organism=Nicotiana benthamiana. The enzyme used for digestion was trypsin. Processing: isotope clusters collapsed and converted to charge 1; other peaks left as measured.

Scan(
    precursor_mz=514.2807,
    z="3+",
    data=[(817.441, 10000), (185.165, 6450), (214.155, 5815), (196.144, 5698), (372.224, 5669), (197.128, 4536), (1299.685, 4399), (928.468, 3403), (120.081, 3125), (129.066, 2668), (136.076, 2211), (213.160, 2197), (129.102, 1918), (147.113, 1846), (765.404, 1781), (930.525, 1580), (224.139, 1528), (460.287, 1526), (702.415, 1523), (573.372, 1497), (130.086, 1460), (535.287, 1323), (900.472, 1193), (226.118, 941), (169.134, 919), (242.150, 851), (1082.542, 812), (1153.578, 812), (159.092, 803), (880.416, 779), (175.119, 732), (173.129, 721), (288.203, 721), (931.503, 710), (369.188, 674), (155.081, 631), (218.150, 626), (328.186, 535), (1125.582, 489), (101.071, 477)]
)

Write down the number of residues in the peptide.
13 amino acid residues.

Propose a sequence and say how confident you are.
QIPDRPLWYPGAK
Posterior probability: 99%
Also possible: none found

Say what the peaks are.
a1 at 101.071 | y1-H2O at 129.102 | y1-NH3 at 130.086 | immonium Y at 136.076 | y1 at 147.113 | immonium W at 159.092 | a2 at 214.155 | y2 at 218.150 | b2-H2O at 224.139 | internal-PGA at 226.118 | b2 at 242.150 | internal-PDR at 369.188 | y4 at 372.224 | y5 at 535.287 | internal-PDRPLW at 765.404 | y8 at 931.503 | y11 at 1299.685

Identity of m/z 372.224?
The identity of the m/z 372.224 peak is y4: the last 4 residues (PGAK), charge 1+.